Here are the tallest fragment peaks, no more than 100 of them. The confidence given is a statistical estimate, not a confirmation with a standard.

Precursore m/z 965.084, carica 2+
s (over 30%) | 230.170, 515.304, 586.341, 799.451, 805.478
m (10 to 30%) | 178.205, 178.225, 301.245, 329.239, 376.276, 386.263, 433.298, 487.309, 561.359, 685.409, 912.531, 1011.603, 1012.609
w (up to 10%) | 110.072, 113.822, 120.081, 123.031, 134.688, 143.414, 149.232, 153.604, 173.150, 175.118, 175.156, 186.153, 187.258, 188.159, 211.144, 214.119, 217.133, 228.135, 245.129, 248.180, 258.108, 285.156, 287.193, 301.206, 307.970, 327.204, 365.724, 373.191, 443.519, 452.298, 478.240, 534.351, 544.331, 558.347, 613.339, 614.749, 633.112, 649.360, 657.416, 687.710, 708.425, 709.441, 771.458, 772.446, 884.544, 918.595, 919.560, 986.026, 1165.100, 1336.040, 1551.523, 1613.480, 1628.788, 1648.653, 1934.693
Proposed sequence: (tmt)-VGEAVNLVIPFQGK(tmt)
P(correct): 99%
Mods: a TMT 6/10/11-plex tag on the N-terminus and a TMT 6/10/11-plex tag on K14; Molecular formula: C84[13C]8H151N19[15N]2O23; Matched intensity: 77%; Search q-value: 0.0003; Measured neutral mass: 1928.153 Da
Fragment matches: 120.081 is immonium F; 211.144 is int(IP); 214.119 is int(VN); 217.133 is int(PF-28); 228.135 is int(NL); 230.170 is intact tag; 245.129 is int(PF); 258.108 is int(GEA); 285.156 is int(AVN); 301.245 is a_1; 327.204 is int(VNL); 329.239 is b_1; 373.191 is int(PFQ); 376.276 is y_1; 386.263 is b_2; 433.298 is y_2; 487.309 is a_3; 515.304 is b_3; 544.331 is y_3-17; 558.347 is a_4; 561.359 is y_3; 586.341 is b_4; 657.416 is a_5; 685.409 is b_5; 708.425 is y_4; 771.458 is a_6; 799.451 is b_6; 805.478 is y_5; 884.544 is a_7; 912.531 is b_7; 1011.603 is b_8; 1012.609 is b_8 M+1

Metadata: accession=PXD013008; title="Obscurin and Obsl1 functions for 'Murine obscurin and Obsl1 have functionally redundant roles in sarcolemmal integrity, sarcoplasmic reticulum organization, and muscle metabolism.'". The sample derives from Mus musculus. Conditions of this sample: run type: fraction series; material: soleus muscle. Digestion protease: trypsin. Fragmentation was carried out by HCD, with LTQ Orbitrap Elite as the instrument.